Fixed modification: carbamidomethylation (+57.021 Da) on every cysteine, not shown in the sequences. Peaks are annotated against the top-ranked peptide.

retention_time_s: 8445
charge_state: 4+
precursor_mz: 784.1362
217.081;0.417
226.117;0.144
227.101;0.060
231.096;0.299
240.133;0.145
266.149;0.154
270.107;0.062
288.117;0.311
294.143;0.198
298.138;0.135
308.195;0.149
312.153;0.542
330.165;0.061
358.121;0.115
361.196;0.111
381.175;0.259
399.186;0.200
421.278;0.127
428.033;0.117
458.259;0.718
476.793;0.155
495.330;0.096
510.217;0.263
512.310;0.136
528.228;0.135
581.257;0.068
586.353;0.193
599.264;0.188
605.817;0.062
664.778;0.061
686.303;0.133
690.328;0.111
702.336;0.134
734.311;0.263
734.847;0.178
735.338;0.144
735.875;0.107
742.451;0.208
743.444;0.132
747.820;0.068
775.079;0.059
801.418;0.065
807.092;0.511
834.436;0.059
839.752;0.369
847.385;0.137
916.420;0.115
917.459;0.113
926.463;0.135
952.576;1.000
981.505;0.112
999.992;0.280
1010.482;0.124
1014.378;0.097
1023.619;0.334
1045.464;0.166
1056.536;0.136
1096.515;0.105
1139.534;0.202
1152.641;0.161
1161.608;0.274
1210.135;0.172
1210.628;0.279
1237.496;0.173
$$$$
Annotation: 217.081 = int SE; 231.096 = b2+; 266.149 = int APP; 270.107 = int SEA-H2O; 288.117 = int SEA; 298.138 = int EAP; 308.195 = int PPL; 312.153 = b3-H2O+; 330.165 = b3+; 399.186 = b4-H2O+; 421.278 = int PPLL; 458.259 = y4+; 476.793 = y9++; 495.330 = int PLGVK; 512.310 = y10++; 528.228 = b5-H2O+; 586.353 = y5+; 599.264 = b6-H2O+; 834.436 = y15++; 839.752 = y22+++; 926.463 = y17-H3PO4++; 952.576 = y9+; 999.992 = y18-H3PO4++; 1023.619 = y10+; 1056.536 = y19-H3PO4++; 1096.515 = y19-H2O++; 1161.608 = y21-H3PO4++; 1210.135 = y22-H3PO4++; 1210.628 = y22-H3PO4++ M+1
Call: ETVSEAPPLLFS[Phospho]DEEEKEAPLGVKPVDK, probability 99%
Mods: phosphorylation on S12
Matched intensity: 59%
Backbone bonds with an ion: 8 of 27
Neutral mass: 3132.516 Da
Order taken from the database: E1-T2, S4-A6, P7-D13, E14-E18, P20-V23, P25-K28

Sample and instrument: The study covers Macaca mulatta and Rattus norvegicus. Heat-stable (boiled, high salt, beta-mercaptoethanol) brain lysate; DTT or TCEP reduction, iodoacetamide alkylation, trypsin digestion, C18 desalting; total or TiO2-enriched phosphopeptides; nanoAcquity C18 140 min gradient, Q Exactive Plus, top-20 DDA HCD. Recorded for this sample: material: dorsolateral prefrontal cortex; time: 28.6 years of age; age group: aged; extract: heat-stable fraction, TiO2 phosphopeptide enrichment. Protein digestion was performed with trypsin.